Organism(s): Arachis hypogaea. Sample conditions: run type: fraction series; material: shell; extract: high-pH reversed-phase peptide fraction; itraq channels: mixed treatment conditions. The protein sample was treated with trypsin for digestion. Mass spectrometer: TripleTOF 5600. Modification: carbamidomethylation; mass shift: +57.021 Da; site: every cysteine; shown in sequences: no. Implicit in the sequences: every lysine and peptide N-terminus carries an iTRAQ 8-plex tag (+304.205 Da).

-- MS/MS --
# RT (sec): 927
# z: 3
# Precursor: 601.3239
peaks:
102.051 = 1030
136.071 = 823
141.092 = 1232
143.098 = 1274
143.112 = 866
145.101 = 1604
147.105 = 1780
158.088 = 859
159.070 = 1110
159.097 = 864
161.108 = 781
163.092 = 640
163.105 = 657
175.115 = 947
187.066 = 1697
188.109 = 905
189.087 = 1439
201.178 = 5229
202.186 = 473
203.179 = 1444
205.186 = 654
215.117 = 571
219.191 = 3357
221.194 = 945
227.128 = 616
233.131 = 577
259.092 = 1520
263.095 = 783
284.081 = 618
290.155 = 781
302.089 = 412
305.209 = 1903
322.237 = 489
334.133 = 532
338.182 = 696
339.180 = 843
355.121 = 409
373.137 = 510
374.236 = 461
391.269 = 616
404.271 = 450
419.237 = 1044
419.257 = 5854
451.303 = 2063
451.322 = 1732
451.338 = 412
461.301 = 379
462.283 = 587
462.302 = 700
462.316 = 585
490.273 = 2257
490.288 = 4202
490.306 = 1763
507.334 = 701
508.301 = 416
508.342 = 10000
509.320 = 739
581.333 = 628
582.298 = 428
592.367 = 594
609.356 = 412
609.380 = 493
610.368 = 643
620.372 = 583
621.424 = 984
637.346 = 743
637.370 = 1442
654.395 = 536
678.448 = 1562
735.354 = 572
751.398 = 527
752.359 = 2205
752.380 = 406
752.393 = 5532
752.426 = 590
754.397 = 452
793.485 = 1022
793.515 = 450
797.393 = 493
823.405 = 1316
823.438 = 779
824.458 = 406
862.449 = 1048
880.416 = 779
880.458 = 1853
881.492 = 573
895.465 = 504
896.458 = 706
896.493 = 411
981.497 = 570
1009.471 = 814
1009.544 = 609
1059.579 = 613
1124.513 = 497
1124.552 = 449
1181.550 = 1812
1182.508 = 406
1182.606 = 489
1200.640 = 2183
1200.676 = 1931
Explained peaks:
- 451.32: y1 +K
- 508.34: y2 +G
- 621.42: y3 +L
- 678.45: y4 +G
- 793.49: y5 +D
- 490.27: y7^2 +GE
- 419.26: b1 +N
- 490.29: b2 +A
- 637.37: b3 +F
- 752.39: b4 +D
- 823.44: b5 +A
- 880.46: b6 +G
- 1009.47: b7 +E
- 1124.51: b8 +D
- 1181.55: b9 +G
- 735.35: b4-NH3
- 862.45: b6-H2O
- 462.30: a2
- 609.36: a3
- 981.50: a7
- 373.14: internal-DAGE
ID: NAFDAGEDGLGK
Assignment confidence: confident
Modified residues: only the fixed ones; Calculated monoisotopic mass: 1800.9468 Da; Error: +1.7 ppm; Backbone bonds with an ion: 11 of 11; Neutral mass: 1800.950 Da